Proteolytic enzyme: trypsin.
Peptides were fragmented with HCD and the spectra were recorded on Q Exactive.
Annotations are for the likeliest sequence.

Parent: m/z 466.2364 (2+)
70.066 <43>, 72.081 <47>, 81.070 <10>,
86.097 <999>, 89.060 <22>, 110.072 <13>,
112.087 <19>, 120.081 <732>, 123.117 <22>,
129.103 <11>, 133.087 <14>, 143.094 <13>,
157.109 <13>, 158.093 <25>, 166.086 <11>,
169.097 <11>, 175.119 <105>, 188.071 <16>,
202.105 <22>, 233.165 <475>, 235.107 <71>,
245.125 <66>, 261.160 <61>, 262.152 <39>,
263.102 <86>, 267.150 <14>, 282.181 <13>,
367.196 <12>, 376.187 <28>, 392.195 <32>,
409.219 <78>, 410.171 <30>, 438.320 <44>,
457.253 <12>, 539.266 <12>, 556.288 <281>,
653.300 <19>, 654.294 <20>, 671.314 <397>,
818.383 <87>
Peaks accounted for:
immonium L/I 86.097
immonium R-NH3 112.087
immonium F 120.081
y1-H2O 157.109
y1-NH3 158.093
y1 175.119
a2 233.165
int FS 235.107
y2-NH3 245.125
b2 261.160
y2 262.152
int FD 263.102
b3 376.187
y3-NH3 392.195
y3 409.219
int FDF 410.171
y4-NH3 539.266
y4 556.288
y5-H2O 653.300
y5-NH3 654.294
y5 671.314
y6 818.383
Ranking:
1. LFDFFSR (confidence 99%)
Modifications: none; Formula: C46H62N10O11; Error: -1.8 ppm; Intensity explained: 91%; Bond coverage: 6 of 6; Order not fixed by the main ion series: none